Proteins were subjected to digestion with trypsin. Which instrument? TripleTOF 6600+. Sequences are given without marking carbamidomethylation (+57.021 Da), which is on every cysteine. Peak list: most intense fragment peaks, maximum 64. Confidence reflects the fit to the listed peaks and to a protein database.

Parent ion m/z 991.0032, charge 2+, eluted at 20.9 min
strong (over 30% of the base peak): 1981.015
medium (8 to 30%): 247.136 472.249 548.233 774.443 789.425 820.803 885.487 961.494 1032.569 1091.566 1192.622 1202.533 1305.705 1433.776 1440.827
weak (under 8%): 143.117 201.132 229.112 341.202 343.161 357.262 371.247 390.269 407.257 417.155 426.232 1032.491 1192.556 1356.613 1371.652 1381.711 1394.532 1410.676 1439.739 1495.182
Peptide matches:
1. FGDDIKLTAQSAYVPAER - high
Formula: C88H137N23O29
Backbone bonds with an ion: 7 of 17
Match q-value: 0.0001
Measured neutral mass: 1979.992 Da
Annotated peaks:
472.249,y4
548.233,b5
789.425,b7
961.494,b9
1091.566,y10
1305.705,y12
1410.676,b13
1433.776,y13